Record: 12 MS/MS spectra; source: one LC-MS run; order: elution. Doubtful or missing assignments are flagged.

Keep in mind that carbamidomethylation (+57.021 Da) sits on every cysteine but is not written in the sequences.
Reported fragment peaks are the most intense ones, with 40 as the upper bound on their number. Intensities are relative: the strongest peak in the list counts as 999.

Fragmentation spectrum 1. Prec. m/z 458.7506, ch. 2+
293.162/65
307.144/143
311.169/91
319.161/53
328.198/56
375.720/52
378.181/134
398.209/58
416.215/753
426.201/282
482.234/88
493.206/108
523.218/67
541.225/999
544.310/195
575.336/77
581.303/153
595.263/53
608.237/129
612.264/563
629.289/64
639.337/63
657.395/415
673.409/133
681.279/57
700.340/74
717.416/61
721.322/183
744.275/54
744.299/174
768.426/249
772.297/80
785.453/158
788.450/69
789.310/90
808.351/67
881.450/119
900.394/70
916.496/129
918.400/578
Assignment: MQLKPGDK
How sure: 99%
Alternatives: -
Elemental formula: C39H69N11O12S; Error: +2.0 ppm
Annotated peaks:
319.161,y3
416.215,y4
544.310,y5
657.395,y6
768.426,y7-NH3
785.453,y7
916.496,p

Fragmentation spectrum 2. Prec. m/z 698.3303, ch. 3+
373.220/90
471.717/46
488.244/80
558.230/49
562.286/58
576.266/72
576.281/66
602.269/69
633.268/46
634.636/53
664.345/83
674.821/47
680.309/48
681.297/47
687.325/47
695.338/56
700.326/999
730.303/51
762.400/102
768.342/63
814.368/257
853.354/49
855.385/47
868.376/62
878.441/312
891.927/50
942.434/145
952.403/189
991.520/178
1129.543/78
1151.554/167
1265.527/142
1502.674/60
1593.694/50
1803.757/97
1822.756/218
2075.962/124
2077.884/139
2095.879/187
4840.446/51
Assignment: SSHPGVVVDLCQNPDDPTR
How sure: 90%
Alternatives: -
Elemental formula: C86H137N27O32S; Error: +2.2 ppm
Annotated peaks:
373.220,y3
471.717,y8++
488.244,y4
576.281,b11++
664.345,b7
700.326,y6
814.368,y7
878.441,b9
942.434,y8
991.520,b10
1151.554,b11

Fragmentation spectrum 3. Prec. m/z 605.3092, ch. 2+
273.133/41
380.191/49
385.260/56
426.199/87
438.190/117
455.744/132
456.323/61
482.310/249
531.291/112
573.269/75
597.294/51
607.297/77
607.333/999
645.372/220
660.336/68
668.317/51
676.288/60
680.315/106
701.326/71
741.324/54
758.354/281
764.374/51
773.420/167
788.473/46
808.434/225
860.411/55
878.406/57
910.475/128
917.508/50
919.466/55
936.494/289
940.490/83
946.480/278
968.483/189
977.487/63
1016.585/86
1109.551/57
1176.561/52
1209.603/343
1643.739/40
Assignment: LCQYYPPLR
How sure: 99%
Alternatives: -
Elemental formula: C56H84N14O14S; Error: +2.2 ppm
Annotated peaks:
385.260,y3
482.310,y4
645.372,y5
808.434,y6
919.466,y7-NH3
936.494,y7
1209.603,p

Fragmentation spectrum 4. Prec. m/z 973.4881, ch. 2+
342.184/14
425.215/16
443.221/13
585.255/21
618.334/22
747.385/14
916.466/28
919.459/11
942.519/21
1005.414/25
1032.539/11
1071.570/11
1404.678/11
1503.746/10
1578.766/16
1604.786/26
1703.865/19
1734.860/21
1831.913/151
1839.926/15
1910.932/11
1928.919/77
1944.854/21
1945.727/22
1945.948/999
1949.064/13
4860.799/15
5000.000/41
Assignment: NQVTVNEELTAEEWKR
How sure: 99%
Alternatives: -
Elemental formula: C83H132N24O30; Error: +3.9 ppm
Annotated peaks:
342.184,b3
425.215,b4-H2O
443.221,b4
618.334,y4
747.385,y5
916.466,y15++
919.459,y7
1032.539,y8
1404.678,y11
1503.746,y12
1604.786,y13
1703.865,y14
1831.913,y15

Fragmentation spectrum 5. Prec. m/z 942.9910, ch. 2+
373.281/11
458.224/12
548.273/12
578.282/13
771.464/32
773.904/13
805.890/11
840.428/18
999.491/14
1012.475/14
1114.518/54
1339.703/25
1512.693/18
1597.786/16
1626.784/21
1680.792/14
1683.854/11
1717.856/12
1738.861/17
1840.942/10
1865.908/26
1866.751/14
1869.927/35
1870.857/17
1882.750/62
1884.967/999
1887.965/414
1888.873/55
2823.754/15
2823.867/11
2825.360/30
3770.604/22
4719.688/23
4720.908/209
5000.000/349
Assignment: LQGVTNDRDDPSVDLIK
How sure: 90%
Alternatives: -
Elemental formula: C79H133N23O30; Error: +4.5 ppm
Annotated peaks:
373.281,y3
771.464,y7
999.491,b9
1114.518,b10
1512.693,b14
1626.784,y15-NH3
1738.861,b16
1884.967,p

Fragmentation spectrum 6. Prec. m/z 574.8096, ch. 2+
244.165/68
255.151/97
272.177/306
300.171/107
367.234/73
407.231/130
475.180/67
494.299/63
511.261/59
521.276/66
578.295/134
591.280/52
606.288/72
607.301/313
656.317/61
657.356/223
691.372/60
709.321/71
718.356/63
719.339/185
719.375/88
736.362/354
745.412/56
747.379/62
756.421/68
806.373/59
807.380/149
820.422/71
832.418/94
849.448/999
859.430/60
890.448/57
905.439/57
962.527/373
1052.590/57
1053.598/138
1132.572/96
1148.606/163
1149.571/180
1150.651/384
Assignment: WLLQSNYPK
How sure: 99%
Alternatives: -
Elemental formula: C55H81N13O14; Error: +1.8 ppm
Annotated peaks:
244.165,y2
272.177,a2
300.171,b2
407.231,y3
521.276,y4
591.280,y5-NH3
718.356,y6-H2O
719.339,y6-NH3
736.362,y6
832.418,y7-NH3
849.448,y7
905.439,b7
962.527,y8
1148.606,p

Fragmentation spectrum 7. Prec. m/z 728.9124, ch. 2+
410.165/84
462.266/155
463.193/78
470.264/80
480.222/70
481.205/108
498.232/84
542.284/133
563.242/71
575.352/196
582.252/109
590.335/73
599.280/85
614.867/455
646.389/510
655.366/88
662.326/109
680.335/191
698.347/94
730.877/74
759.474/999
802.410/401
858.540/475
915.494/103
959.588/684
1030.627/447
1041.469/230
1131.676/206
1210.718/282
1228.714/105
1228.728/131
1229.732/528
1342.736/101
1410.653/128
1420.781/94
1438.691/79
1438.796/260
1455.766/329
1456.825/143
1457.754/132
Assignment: GGNPTATVIALSSIR
How sure: 99%
Alternatives: -
Elemental formula: C62H109N19O21; Error: +3.9 ppm
Annotated peaks:
410.165,b5-NH3
462.266,y4
470.264,int PTATV
480.222,b6-H2O
481.205,b6-NH3
498.232,b6
575.352,y5
582.252,b7-NH3
599.280,b7
614.867,y12++
646.389,y6
680.335,b8-H2O
698.347,b8
759.474,y7
858.540,y8
959.588,y9
1030.627,y10
1131.676,y11
1210.718,y12-H2O
1228.728,y12

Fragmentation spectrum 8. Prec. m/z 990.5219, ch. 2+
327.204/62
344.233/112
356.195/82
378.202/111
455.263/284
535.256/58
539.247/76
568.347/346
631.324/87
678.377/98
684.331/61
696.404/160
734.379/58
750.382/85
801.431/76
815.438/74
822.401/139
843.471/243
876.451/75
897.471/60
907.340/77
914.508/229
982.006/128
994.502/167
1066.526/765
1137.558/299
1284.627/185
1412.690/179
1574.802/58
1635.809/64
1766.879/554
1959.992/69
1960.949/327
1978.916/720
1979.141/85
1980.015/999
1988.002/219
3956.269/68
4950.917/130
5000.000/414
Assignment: VINQIQFAPFSSLEMQK
How sure: 99%
Alternatives: -
Elemental formula: C90H142N22O26S; Error: +5.4 ppm
Annotated peaks:
327.204,b3
356.195,int INQ
455.263,b4
535.256,y4
568.347,b5
696.404,b6
822.401,y7
843.471,b7
897.471,b8-NH3
914.508,b8
982.006,p-NH3++
1066.526,y9
1137.558,y10
1284.627,y11
1412.690,y12
1574.802,b14
1635.809,y14-H2O
1980.015,p

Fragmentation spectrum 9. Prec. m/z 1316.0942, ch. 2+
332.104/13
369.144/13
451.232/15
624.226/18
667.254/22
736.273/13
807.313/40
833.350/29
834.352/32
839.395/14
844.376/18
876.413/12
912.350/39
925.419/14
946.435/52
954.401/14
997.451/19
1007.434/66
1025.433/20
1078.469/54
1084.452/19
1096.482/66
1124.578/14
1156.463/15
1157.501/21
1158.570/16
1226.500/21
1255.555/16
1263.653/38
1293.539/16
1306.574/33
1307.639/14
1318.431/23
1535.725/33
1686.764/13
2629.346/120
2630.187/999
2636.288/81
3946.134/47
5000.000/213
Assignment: SDETSFSASLAPLVAACQSEEEFR
How sure: 90%
Alternatives: -
Elemental formula: C111H171N29O43S; Error: -2.6 ppm
Annotated peaks:
332.104,b3
451.232,y3
667.254,b6
736.273,b7-H2O
807.313,b8-H2O
912.350,b9
1007.434,b10-H2O
1025.433,b10
1078.469,b11-H2O
1084.452,y8
1096.482,b11
1226.500,y10
1535.725,y13

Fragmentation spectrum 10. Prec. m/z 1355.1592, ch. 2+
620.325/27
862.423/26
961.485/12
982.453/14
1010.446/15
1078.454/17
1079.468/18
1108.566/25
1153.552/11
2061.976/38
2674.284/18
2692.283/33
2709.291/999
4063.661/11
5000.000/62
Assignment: YSTVTTGNDAPFFSIFVNQPSTSTK
How sure: 60%
Alternatives: -
Annotated peaks:
620.325,y6
862.423,y8
961.485,y9
982.453,a10
1010.446,b10
1108.566,y10
2709.291,p

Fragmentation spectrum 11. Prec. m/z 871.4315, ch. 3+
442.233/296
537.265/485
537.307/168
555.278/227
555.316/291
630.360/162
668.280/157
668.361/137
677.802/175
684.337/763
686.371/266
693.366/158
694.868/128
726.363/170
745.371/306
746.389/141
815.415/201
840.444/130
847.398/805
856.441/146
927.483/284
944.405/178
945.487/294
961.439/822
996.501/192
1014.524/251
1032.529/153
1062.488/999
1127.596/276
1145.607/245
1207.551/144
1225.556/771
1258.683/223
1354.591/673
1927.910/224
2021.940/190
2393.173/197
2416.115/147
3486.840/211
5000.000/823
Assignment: SIASTIGDLSSLLEYTDYFNQFK
How sure: 90%
Alternatives: -
Elemental formula: C119H178N26O40; Error: +1.3 ppm
Annotated peaks:
442.233,b5-H2O
555.316,b6-H2O
677.802,y10++
745.371,b8
840.444,b9-H2O
927.483,b10-H2O
944.405,y7-NH3
945.487,b10
961.439,y7
1014.524,b11-H2O
1032.529,b11
1062.488,y8
1127.596,b12-H2O
1145.607,b12
1207.551,y9-H2O
1225.556,y9
1258.683,b13
1354.591,y10
2021.940,y17-H2O

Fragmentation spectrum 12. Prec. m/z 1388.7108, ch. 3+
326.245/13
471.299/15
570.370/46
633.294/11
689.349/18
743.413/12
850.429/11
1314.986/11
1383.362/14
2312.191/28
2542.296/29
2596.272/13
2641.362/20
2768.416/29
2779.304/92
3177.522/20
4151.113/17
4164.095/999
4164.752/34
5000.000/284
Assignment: ILMIVGDFVEDYEVMVPYQALLMIGHQVDVVCPDKK
How sure: 60%
Alternatives: -
Annotated peaks:
471.299,b4
570.370,b5
4164.095,p

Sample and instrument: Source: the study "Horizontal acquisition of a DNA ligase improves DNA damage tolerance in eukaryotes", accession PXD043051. Taxonomy: Adineta vaga. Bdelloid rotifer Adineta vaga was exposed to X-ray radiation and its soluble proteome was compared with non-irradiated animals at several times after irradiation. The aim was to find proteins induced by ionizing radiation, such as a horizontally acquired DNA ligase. The sample: material: whole animal soluble protein extract. Cleavage enzyme: trypsin. Instrument = timsTOF Pro.